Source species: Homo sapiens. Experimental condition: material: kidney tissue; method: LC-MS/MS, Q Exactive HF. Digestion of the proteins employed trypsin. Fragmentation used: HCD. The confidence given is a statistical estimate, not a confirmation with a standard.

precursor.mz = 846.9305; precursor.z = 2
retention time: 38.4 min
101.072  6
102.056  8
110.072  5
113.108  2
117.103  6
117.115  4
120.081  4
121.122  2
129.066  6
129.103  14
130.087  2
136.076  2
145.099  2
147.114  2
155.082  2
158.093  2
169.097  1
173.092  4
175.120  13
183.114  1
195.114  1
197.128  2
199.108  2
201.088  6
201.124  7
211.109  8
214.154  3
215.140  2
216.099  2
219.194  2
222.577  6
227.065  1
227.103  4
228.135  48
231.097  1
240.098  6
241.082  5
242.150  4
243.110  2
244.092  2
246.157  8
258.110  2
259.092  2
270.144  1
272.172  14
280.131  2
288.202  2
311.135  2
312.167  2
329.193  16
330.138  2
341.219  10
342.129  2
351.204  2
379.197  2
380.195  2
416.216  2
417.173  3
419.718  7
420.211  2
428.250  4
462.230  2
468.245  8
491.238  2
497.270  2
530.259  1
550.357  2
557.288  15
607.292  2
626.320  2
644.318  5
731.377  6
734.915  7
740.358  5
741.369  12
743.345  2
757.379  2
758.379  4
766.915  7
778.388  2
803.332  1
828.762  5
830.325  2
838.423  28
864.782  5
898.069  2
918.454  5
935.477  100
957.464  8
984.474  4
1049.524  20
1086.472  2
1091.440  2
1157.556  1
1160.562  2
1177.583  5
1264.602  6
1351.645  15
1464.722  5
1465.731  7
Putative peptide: VQISSQNPPPSPMPGR isolated at M+1
ID confidence: probable, 90%
From protein: Protein TANC1 (TANC1, Q9C0D5); Precursor neutral mass: 1691.846 Da (M+1 peak); Order not fixed by the main ion series: V1-Q2, P12-M13, P14-G15
Ion assignments:
175.120: y1
329.193: y3
557.288: y5
644.318: y6
741.369: y7
838.423: y8
419.718: y8²⁺
935.477: y9
468.245: y9²⁺
1049.524: y10
1177.583: y11
1264.602: y12
1351.645: y13
1464.722: y14
228.135: b2
341.219: b3
428.250: b4
757.379: b7
158.093: y1-NH3
312.167: y3-NH3
918.454: y9-NH3
1160.562: y11-NH3
211.109: b2-NH3
497.270: b5-H2O
626.320: b6-NH3
740.358: b7-NH3
155.082: internal PG
183.114: internal IS-H2O
195.114: internal PP
201.124: internal IS
214.154: internal QI-CO
216.099: internal SQ
242.150: internal QI
243.110: internal QN
330.138: internal SQN
379.197: internal PPPS
416.216: internal QISS
417.173: internal SSQN
607.292: internal PPPSPM
101.072: Q immonium
758.379: b7 iso1
1465.731: y14 iso1